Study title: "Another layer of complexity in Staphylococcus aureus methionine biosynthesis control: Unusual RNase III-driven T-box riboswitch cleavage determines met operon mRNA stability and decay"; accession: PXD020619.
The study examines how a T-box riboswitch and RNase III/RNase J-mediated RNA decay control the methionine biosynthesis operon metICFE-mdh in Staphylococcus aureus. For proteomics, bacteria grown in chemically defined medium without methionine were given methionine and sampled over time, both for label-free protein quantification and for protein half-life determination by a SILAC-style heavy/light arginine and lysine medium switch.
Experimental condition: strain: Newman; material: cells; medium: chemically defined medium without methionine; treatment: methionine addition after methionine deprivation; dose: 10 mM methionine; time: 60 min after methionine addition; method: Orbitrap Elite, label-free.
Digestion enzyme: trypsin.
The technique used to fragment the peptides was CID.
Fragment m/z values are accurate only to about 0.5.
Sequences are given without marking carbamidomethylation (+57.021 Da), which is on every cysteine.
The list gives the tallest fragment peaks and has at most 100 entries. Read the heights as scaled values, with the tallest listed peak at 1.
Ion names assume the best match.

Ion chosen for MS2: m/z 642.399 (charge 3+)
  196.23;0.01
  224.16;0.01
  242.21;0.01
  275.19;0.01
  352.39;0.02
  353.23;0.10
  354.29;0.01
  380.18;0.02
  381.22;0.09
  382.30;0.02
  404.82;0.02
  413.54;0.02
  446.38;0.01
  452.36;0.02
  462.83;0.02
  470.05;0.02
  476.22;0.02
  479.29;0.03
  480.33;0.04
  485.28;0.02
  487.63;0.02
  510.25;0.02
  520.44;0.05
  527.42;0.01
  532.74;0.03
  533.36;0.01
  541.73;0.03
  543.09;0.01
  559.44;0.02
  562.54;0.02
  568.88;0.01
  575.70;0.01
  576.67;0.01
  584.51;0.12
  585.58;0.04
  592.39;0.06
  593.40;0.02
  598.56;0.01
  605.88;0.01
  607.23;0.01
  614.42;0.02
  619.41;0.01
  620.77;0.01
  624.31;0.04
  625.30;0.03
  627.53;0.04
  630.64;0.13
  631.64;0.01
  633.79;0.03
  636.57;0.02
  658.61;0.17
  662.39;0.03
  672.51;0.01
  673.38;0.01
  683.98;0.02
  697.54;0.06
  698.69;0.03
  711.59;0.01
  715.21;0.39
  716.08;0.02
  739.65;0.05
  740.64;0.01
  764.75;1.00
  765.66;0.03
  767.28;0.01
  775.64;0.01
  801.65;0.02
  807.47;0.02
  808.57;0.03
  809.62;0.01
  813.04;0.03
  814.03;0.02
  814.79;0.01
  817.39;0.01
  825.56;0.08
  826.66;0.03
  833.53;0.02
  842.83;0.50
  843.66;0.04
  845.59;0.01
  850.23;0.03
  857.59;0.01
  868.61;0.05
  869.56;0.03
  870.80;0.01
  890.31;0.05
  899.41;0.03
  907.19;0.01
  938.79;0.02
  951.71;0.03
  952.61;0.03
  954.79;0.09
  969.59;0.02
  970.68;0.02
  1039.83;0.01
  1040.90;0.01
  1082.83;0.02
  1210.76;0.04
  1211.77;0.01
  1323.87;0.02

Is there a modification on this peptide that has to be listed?
No, there is none to report.

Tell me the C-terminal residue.
K (lysine).

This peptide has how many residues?
Number of residues: 17.

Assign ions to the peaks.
{"380.18": "b4-H2O", "381.22": "b4-NH3", "382.30": "b4-NH3 iso1", "470.05": "y8(2+)", "479.29": "b5-H2O", "480.33": "b5-NH3", "485.28": "b9-H2O(2+)", "520.44": "y9(2+)", "584.51": "y5", "585.58": "y5 iso1", "592.39": "b6-H2O", "593.40": "b6-H2O iso1", "658.61": "y11(2+)", "662.39": "b12-H2O(2+)", "697.54": "y6", "698.69": "y6 iso1", "715.21": "y12(2+)", "764.75": "y13(2+)", "808.57": "y7-NH3", "809.62": "y7-NH3 iso1", "825.56": "y7", "826.66": "y7 iso1", "842.83": "y15(2+)", "868.61": "b8-H2O", "899.41": "y16(2+)", "938.79": "y8", "969.59": "b9-H2O", "970.68": "b9-H2O iso1", "1210.76": "b11-H2O", "1211.77": "b11-H2O iso1", "1323.87": "b12-H2O"}

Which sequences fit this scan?
1) QLGVVLFETLQLPVIKK - 99%

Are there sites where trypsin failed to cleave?
Number missed: 1, directly after K16.